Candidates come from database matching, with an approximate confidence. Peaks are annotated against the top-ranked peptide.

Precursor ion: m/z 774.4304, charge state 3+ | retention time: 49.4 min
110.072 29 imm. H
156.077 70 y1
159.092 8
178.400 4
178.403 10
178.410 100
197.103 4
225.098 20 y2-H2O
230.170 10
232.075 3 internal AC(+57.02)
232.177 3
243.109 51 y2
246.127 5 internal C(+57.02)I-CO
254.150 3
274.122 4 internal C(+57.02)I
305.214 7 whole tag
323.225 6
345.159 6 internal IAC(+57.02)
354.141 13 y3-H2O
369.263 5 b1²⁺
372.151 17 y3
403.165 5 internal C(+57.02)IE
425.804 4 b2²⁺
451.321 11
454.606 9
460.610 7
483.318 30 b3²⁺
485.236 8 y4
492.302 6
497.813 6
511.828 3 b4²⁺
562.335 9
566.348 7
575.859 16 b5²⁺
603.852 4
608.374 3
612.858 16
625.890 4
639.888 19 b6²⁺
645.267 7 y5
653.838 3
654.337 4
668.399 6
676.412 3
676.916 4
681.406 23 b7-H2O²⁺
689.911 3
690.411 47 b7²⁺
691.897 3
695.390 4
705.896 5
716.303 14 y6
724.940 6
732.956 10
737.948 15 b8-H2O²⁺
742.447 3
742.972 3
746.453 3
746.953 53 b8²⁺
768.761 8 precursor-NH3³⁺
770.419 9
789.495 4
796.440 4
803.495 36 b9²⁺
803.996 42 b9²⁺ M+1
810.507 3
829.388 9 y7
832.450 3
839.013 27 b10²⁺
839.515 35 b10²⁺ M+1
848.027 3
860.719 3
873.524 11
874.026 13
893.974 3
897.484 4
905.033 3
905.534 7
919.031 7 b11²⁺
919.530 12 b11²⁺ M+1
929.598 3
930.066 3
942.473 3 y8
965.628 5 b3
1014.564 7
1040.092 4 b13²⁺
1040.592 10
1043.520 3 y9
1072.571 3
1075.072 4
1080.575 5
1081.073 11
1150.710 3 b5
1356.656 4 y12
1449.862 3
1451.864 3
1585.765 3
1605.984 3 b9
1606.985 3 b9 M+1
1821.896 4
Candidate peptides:
1. (+304.21)-K(+304.21)IDGQQTIIAC(+57.02)IESH (99%)
PTMs: a TMTpro tag on the N-terminus, a TMTpro tag on K1 and carbamidomethylation on C11
Chemical formula: C88[13C]14H171N23[15N]4O31S
Precursor error: -0.5 ppm
From protein: F-actin-capping protein subunit alpha-2 (CAPZA2, P47755)
Organism: Homo sapiens
Specificity: one end was not made by the enzyme
Residues whose order the peaks leave open: none

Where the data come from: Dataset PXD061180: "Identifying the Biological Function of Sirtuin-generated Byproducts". The sample was sourced from Homo sapiens. Sample conditions: strain: HCT116; material: cell lysate; extract: soluble fraction after 48-58 °C heat gradient; multiplexed treatments: water control, O-acetyl-ADP-ribose, ADP-ribose, nicotinamide, NAD, AMP (1 mM each). Protease: trypsin. Fragment spectra were generated by HCD and measured on Orbitrap Fusion Lumos.